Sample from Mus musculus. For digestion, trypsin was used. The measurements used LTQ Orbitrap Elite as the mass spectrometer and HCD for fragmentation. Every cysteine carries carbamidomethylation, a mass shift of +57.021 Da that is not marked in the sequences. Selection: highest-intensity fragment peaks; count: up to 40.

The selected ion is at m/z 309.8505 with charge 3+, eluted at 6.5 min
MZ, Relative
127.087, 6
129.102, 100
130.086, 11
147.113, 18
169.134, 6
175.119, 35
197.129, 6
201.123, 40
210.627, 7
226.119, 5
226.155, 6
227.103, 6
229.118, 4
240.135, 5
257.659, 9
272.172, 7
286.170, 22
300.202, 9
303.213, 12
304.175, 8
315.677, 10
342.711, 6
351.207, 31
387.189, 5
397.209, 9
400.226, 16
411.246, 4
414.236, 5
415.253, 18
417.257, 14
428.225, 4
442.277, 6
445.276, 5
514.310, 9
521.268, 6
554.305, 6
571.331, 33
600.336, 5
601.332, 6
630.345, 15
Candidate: KDIGPNKR (99%)
Modified residues: none; Chemical formula: C39H70N14O12; Calculated monoisotopic mass: 926.5298 Da; Precursor mass error: -0.1 ppm; Explained intensity: 37%; Observed mass: 926.530 Da
Explained peaks:
y(1)+ 175.119
y(5)+ 571.331
y(5)++ 286.170
y(7)++ 400.226
y(3)+ 417.257
y(2)+ 303.213
b(4)-NH3+ 397.209
y(4)+ 514.310
y(4)++ 257.659
p-NH3+++ 304.175
y(5)-NH3+ 554.305
b(2)-NH3+ 227.103
y(6)++ 342.711
b(4)+ 414.236
b(2)-H2O+ 226.119